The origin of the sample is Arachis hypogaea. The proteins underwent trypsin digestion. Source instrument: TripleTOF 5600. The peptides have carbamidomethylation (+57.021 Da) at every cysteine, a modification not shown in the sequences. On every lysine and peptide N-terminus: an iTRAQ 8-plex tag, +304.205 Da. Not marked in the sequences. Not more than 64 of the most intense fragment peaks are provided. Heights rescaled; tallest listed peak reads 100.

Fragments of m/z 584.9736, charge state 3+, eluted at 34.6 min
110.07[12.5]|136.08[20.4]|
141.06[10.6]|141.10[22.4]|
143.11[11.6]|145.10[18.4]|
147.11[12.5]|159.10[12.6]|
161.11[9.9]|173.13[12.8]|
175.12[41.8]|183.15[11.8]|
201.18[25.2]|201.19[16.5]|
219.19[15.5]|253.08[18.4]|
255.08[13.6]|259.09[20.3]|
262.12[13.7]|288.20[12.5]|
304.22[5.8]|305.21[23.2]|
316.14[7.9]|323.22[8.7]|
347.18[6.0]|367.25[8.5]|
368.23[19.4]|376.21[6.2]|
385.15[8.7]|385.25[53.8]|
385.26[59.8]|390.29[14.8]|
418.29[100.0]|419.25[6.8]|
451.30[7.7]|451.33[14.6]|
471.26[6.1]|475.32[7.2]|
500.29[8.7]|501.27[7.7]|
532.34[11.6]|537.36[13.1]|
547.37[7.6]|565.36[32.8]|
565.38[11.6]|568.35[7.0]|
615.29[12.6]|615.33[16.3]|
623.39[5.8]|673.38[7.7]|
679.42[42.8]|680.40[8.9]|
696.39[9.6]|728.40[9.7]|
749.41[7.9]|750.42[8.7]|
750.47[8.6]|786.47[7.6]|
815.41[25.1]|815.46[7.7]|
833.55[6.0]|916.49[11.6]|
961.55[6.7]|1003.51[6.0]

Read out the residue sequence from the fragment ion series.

In neutral form, the 3+ precursor at m/z 584.9736 has a mass of 1751.899 Da.

y series, reading in from the C-terminus, initial value water plus a proton (19.018):
y1 175.12: +156.10 = R
y2 288.20: +113.08 = L/I
y3 385.26: +97.06 = P
y4 500.29: +115.03 = D
y6 728.40: +228.11 = possibly D + L/I, or E + V, or M + P (order not shown)
y7 815.41: +87.01 = S
End of the y ladder to MH+: 937.50 = a gap, left open

The b ladder begins at 1.007 (a proton) and is read from the N-terminus:
b1 418.29: +417.28 = L/I with the terminal +304.21
b2 565.36: +147.07 = F
b3 679.42: +114.06 = N

Joining the ladders at b 679.42 and y 815.41: 259.08 = possibly C(+57.02) + V, or M + Q (order not shown)

The steps fix LFN{259.08}S{228.11}DPLR, where a mass stands for residues that they leave open. Each L may be isoleucine.

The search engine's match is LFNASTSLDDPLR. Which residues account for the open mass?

AST weighs 259.117, for the gap of 259.08.
LD weighs 228.111, for the gap of 228.11.
Peptide mass: 1751.936 Da (calculated).

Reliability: very strong, 99%
What each peak is: 175.12 = y1; 288.20 = y2; 368.23 = y3-NH3; 385.26 = y3; 418.29 = b1; 500.29 = y4; 537.36 = a2; 547.37 = b2-H2O; 565.36 = b2; 679.42 = b3; 728.40 = y6; 815.41 = y7; 916.49 = y8; 1003.51 = y9